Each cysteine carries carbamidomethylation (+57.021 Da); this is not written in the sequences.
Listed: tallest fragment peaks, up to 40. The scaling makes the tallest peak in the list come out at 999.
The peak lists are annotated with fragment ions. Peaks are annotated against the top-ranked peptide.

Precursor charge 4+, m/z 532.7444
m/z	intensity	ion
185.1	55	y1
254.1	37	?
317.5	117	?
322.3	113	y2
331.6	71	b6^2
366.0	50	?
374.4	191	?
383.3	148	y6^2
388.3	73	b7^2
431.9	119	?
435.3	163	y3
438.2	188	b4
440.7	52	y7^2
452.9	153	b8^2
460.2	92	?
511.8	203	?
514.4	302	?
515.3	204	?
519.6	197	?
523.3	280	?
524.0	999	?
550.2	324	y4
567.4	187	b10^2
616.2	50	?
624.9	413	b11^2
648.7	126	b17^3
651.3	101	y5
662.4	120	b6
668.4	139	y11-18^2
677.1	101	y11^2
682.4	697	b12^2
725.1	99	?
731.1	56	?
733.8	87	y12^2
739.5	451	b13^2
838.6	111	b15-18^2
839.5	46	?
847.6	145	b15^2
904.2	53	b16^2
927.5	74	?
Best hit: AR(+10)AESHLENDDDNTDIHR(+10) [near certain, 99%]
PTMs: a heavy SILAC label on R2 and a heavy SILAC label on R18
Formula: C71[13C]12H130N22[15N]8O35
Calculated mass: 2126.9480 Da
Explained intensity: 57%
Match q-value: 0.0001
Measured neutral mass: 2126.948 Da
Stretches of unproven order: A1-E4, S5-H6, N9-D10

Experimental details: Sample origin: Staphylococcus aureus subsp. aureus str. Newman. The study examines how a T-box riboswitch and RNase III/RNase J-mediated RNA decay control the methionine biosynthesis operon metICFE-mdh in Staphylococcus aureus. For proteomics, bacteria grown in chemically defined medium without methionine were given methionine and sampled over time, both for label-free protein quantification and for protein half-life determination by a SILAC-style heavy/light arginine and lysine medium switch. Experimental condition: strain: Newman; material: cells; medium: chemically defined medium without methionine; treatment: methionine addition after methionine deprivation; dose: 10 mM methionine. Enzyme: trypsin. MS2 resolution: low (0.5 m/z tolerance).